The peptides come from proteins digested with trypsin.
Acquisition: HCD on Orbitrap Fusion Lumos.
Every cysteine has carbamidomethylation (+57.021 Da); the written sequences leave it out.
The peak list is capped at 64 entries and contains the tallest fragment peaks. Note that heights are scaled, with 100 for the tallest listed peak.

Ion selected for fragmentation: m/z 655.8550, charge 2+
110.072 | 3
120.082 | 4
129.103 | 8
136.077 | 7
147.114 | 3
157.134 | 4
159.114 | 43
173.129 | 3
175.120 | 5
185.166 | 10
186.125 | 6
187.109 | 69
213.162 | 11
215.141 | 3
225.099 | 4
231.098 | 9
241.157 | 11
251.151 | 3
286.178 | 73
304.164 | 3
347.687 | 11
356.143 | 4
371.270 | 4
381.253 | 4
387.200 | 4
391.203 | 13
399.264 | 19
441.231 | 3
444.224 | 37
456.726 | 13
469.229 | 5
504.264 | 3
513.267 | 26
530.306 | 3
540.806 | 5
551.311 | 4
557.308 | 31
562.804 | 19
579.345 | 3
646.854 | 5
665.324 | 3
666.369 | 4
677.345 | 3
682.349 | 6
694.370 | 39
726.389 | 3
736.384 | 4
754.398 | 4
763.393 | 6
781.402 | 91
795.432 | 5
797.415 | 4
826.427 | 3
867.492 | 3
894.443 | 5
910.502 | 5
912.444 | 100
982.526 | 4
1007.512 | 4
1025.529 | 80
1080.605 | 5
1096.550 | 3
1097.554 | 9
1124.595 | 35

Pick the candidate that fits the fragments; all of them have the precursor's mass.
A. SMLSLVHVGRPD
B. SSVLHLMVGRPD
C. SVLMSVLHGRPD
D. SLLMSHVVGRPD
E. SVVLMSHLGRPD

Pick E, SVVLMSHLGRPD. Totals of matched b and y ions: 6 for A, 6 for B, 11 for C, 6 for D and 21 for E.

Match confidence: 0.99
Peak identities:
m/z 912.44: y8
m/z 781.40: y7
m/z 1025.53: y9
m/z 286.18: b3
m/z 187.11: b2
m/z 159.11: a2
m/z 694.37: y6
m/z 444.22: y4
m/z 1124.60: y10
m/z 557.31: y5
m/z 513.27: y9²⁺
m/z 399.26: b4
m/z 562.80: y10²⁺
m/z 391.20: y7²⁺
m/z 456.73: y8²⁺
m/z 347.69: y6²⁺
m/z 213.16: VL internal
m/z 185.17: VL-CO internal
m/z 231.10: y2
m/z 763.39: y7-H2O
m/z 646.85: p-H2O²⁺
m/z 469.23: LMSH internal
m/z 540.81: b10²⁺
m/z 1080.61: b10
m/z 225.10: SH internal
m/z 371.27: a4
m/z 381.25: b4-H2O
m/z 356.14: MSH internal
m/z 736.38: b7-H2O
m/z 387.20: y3
m/z 754.40: b7
m/z 1007.51: y9-H2O
m/z 110.07: immonium H
m/z 504.26: y9-H2O²⁺
m/z 530.31: b5
m/z 677.35: y6-NH3
m/z 251.15: HL internal